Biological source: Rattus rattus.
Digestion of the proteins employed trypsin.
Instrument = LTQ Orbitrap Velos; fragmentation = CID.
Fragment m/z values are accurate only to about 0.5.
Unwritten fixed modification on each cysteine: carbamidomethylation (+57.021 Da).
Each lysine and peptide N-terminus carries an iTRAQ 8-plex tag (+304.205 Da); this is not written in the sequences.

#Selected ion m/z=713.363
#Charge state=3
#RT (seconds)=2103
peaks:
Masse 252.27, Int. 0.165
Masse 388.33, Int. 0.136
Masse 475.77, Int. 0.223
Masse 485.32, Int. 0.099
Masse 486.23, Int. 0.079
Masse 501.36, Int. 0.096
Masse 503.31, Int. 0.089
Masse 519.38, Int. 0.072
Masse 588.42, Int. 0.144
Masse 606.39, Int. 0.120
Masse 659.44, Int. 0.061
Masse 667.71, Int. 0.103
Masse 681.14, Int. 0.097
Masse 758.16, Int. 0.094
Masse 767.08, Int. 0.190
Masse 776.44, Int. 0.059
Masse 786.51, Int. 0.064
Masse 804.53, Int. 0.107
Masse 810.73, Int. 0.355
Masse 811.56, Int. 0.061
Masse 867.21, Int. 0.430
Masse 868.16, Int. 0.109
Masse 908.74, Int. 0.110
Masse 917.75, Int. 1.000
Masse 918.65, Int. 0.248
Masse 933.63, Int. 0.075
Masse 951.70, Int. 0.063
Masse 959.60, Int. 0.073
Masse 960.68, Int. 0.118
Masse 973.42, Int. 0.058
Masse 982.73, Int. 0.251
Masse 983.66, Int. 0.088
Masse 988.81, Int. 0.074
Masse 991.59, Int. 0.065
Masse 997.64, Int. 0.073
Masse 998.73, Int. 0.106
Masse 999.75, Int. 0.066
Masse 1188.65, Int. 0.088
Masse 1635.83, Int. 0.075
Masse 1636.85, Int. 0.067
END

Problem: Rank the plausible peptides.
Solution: TLSPTPSAEGFQDGRDR
Posterior probability: 99%
Close rivals: none

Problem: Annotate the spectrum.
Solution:
503.31 → y4
252.27 → y4(2+)
475.77 → y8(2+)
667.71 → y12(2+)
767.08 → y14(2+)
810.73 → y15(2+)
867.21 → y16(2+)
519.38 → b2
606.39 → b3
804.53 → b5
988.81 → b7
1188.65 → b9
1635.83 → b13
982.73 → b16(2+)
485.32 → y4-H2O
758.16 → y14-H2O(2+)
501.36 → b2-H2O
588.42 → b3-H2O
786.51 → b5-H2O
973.42 → b16-H2O(2+)
776.44 → a5
960.68 → a7
1636.85 → b13 13C